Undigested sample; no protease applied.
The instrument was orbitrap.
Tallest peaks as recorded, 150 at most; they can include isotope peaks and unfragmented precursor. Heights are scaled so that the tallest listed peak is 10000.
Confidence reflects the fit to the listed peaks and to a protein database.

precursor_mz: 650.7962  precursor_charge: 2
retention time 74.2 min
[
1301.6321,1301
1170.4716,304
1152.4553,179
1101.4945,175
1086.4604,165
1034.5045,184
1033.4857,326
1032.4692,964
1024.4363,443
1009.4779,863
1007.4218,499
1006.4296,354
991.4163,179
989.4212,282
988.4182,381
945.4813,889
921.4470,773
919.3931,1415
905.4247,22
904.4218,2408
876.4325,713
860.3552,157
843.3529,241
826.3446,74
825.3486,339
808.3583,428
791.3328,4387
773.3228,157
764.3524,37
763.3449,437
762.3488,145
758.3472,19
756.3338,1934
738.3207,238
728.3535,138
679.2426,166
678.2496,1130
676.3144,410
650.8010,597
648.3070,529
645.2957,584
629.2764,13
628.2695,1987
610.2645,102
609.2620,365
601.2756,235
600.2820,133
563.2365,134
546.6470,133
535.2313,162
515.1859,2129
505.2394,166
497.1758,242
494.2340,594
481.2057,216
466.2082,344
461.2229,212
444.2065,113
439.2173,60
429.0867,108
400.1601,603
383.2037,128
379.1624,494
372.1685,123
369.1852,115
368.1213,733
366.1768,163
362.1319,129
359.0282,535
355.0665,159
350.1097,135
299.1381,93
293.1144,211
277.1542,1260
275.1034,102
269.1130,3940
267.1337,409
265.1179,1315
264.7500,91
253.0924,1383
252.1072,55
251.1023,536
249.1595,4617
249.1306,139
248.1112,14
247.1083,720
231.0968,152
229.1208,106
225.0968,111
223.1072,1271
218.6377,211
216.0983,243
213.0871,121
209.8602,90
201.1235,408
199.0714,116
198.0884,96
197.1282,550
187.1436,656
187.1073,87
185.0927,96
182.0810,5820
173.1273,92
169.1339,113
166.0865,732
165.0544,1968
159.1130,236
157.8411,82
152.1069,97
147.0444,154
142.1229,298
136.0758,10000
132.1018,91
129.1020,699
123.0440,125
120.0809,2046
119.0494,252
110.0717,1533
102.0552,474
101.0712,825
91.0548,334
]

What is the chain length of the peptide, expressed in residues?
10 residues long.

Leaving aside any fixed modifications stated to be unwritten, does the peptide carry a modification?
None.

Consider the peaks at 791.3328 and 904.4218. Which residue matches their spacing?
Spacing 113.0890 -> leucine or isoleucine (L/I), residue mass 113.0841.

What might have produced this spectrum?
  IYFDHDLQSY (0.99)

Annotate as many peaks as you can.
182.0810 y1, 269.1130 y2, 762.3488 y6, 1024.4363 y8, 277.1542 b2, 676.3144 b5, 791.3328 b6, 904.4218 b7, 1032.4692 b8, 251.1023 y2-H2O, 379.1624 y3-H2O, 860.3552 y7-NH3, 1006.4296 y8-H2O, 1007.4218 y8-NH3, 1170.4716 y9-NH3, 773.3228 b6-H2O, 1101.4945 b9-H2O, 249.1595 a2, 763.3449 a6, 198.0884 int QS-H2O, 216.0983 int QS, 225.0968 int DH-CO, 253.0924 int DH, 366.1768 int HDL, 368.1213 int DHD, 400.1601 int FDH, 444.2065 int DLQS, 481.2057 int DHDL, 494.2340 int HDLQ, 515.1859 int FDHD, 101.0712 imm. Q, 110.0717 imm. H, 120.0809 imm. F, 136.0758 imm. Y, 252.1072 y2-H2O isotope, 764.3524 a6 isotope, 905.4247 b7 isotope

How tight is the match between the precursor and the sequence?
Expected m/z 650.7959; deviation +0.5 ppm.

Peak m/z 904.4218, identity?
The ion b7 accounts for m/z 904.4218: the first 7 residues (IYFDHDL), charge 1+.

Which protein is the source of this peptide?
Angiogenic factor with G patch and FHA domains 1 (AGGF1, Q8N302), residues 460 to 469.